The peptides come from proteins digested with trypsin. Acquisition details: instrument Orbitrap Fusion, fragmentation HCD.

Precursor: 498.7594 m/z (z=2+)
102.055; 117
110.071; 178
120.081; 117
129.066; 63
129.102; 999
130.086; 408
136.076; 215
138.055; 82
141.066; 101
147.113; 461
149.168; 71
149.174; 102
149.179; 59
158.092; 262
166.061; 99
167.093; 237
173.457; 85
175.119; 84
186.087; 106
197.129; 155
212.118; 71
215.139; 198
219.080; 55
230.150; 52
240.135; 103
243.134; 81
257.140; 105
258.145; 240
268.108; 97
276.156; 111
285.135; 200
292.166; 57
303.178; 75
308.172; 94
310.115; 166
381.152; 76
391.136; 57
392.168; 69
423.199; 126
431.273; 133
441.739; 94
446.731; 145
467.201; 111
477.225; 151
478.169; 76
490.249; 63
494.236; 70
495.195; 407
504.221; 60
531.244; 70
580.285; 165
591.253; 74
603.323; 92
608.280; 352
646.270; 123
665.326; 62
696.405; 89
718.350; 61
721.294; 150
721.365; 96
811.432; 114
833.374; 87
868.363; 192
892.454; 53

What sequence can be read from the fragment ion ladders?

Precursor record: m/z 498.7594 | charge 2+ | neutral mass 995.504 Da.

y-ion ladder, read starting at the C-terminus, from H2O plus a proton (19.018):
y1 147.113: +128.095 = K
y2 276.156: +129.043 = E
y 696.405: +420.249 = a gap (residues unknown)
y 811.432: +115.027 = D
Step from the final y ion to the whole peptide (MH+): 185.08 = a gap consistent with A + N, or G + Q

b fragments, read from the N-terminus, starting with one proton (1.007):
b2 186.087: +185.080 = a gap consistent with A + N, or G + Q
b 495.195: +309.108 = a gap (residues unknown)
b 608.280: +113.085 = L/I
b 721.365: +113.085 = L/I
Gap from the last b ion to MH+ - H2O: 257.14 = a gap consistent with A + W, or E + K, or R + T

The complement of y 696.405 lies 194.08 from b 495.195: H(+57.02)

What the steps support is {185.080}DH[Carbamidomethyl]LLEK; they leave the rest open. L stands for leucine or isoleucine, which have the same mass.

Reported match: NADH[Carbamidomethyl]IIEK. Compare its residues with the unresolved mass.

NA weighs 185.080, for the gap of 185.080.
Total: 995.504 Da calculated, 995.504 Da from the precursor.

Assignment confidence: 0.90
Marked peaks: 129.102: y1-H2O | 147.113: y1 | 130.086: y1-NH3 | 495.195: b4 | 608.280: b5 | 158.092: a2 | 258.145: y2-H2O | 110.071: immonium H | 580.285: a5 | 423.199: int(DH[Carbamidomethyl]I) | 102.055: immonium E | 811.432: y6 | 276.156: y2 | 467.201: a4 | 186.087: b2 | 721.365: b6 | 441.739: y7²⁺ | 696.405: y5 | 833.374: b7-NH3 | 478.169: b4-NH3 | 381.152: int(ADH[Carbamidomethyl]) | 591.253: b5-NH3 | 494.236: int(ADH[Carbamidomethyl]I) | 490.249: parent-NH3²⁺